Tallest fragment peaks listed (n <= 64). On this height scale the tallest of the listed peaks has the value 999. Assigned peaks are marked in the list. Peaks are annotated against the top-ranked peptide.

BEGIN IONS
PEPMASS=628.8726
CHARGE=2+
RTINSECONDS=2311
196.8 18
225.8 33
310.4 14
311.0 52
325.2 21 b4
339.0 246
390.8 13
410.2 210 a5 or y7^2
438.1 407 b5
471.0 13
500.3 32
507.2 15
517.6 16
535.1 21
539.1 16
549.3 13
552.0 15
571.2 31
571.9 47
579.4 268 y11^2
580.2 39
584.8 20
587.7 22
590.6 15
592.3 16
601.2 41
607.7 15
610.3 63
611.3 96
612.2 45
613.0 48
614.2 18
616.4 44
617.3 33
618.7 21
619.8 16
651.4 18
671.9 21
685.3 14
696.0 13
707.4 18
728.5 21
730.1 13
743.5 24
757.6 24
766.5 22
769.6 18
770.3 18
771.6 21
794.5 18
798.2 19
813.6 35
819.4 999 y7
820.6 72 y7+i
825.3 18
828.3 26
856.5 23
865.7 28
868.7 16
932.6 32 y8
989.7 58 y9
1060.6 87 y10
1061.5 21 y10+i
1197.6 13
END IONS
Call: VPAGIPAYILSR (confidence 0.99)
Monoisotopic mass: 1255.7289 Da; Precursor mass error: +1.4 ppm; Intensity explained: 58%; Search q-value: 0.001; Species: Akkermansia muciniphila; Measured neutral mass: 1255.731 Da; Order not shown by the fragments: P6-R12

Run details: The sample was sourced from Akkermansia muciniphila ATCC BAA-835. Proteolysis was carried out with trypsin. Instrument: LTQ Orbitrap; fragmentation: CID. Low-resolution MS/MS; allow 0.5 m/z on fragment masses.